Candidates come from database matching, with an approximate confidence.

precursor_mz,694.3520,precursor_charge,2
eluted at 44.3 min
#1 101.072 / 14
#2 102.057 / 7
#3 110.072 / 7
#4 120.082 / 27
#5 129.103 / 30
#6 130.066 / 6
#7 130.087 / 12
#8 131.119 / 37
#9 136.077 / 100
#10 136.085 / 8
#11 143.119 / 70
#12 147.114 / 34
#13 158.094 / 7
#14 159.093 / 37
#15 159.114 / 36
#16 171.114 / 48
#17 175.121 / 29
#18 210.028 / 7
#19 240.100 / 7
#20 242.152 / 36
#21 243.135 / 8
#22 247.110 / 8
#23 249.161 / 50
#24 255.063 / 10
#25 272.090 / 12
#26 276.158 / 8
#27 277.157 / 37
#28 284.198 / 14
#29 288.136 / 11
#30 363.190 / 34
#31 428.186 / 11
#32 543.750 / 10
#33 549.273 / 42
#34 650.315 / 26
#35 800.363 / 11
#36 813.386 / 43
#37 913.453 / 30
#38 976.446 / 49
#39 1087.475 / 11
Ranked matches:
1) GLLQYYTWSEK: high, 99%
Modified residues: none
Elemental formula: C66H94N14O19
Calculated mass: 1386.6820 Da
Mass error: +5.4 ppm
Matched intensity: 66%
Source protein: TATA box-binding protein-associated factor RNA polymerase I subunit A (TAF1A, Q15573)
Protein positions: 184-194
Taxon: Homo sapiens
Precursor neutral mass: 1386.689 Da
Assignments: 101.072 (immonium Q); 102.057 (immonium E); 129.103 (y1-H2O); 130.087 (y1-NH3); 136.077 (immonium Y); 143.119 (a2); 147.114 (y1); 159.093 (immonium W); 171.114 (b2); 242.152 (int LQ); 276.158 (y2); 284.198 (b3); 288.136 (int TW); 363.190 (y3); 428.186 (int YYT); 543.750 (y8-H2O^2); 549.273 (y4); 650.315 (y5); 813.386 (y6); 976.446 (y7); 1087.475 (y8-NH3)

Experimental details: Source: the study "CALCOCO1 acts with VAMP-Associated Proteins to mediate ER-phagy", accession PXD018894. The sample was prepared from Homo sapiens. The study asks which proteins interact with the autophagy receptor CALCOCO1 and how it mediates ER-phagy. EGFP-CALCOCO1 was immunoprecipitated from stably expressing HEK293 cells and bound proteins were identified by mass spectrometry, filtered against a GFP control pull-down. GFP immunoprecipitation (µMACS), SDS-PAGE, in-gel reduction, alkylation and trypsin digestion, C18 tip cleanup; EASY-nLC1000 with 50 cm C18 EASY-Spray column, 50 min gradient; Q Exactive, data-dependent Top10. Sample details: strain: Flp-In T-REx HEK293; material: cell lysate; genotype: stable expression of EGFP-CALCOCO1; treatment: bait: EGFP-CALCOCO1; extract: GFP immunoprecipitate. The protease used was trypsin. Run on Q Exactive, fragmented with HCD.